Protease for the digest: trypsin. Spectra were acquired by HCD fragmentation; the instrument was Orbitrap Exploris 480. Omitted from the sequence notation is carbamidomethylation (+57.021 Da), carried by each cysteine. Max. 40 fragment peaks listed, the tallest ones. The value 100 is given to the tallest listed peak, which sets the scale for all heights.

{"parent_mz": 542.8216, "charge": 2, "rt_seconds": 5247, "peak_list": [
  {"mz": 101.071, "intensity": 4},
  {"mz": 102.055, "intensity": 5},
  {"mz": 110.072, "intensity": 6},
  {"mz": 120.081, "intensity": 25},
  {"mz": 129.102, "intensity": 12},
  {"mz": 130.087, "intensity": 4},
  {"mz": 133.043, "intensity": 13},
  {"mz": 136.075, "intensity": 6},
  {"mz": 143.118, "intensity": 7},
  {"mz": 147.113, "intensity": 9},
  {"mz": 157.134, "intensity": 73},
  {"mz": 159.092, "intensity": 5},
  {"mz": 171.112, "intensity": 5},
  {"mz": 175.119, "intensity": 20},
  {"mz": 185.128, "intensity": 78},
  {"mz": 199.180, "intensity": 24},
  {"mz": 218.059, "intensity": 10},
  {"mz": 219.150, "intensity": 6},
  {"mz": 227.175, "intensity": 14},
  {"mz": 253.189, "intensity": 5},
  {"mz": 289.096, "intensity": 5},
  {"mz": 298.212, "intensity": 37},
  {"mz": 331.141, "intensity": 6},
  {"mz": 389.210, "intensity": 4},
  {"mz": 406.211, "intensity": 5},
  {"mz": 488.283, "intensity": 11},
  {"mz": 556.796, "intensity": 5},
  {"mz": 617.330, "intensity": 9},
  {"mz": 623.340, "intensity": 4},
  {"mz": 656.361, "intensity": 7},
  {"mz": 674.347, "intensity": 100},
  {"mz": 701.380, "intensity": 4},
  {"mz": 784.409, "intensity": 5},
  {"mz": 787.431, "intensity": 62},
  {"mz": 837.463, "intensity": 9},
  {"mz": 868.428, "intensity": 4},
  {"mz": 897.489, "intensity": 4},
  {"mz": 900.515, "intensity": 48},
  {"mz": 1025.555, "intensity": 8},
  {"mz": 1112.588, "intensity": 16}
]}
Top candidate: AILLGEVVDR
Confidence in the match: 99%
Close rivals: none in contention
Modified residues: none
Calculated monoisotopic mass: 1083.6288 Da
Error: -0.1 ppm
Matched intensity: 72%
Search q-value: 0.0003
Peak identities:
m/z 175.119: y(1)
m/z 488.283: y(4)
m/z 617.330: y(5)
m/z 674.347: y(6)
m/z 787.431: y(7)
m/z 900.515: y(8)
m/z 185.128: b(2)
m/z 298.212: b(3)
m/z 157.134: a(2)
m/z 143.118: internal LG-CO
m/z 171.112: internal LG
m/z 199.180: internal IL-CO
m/z 227.175: internal IL
m/z 102.055: imm E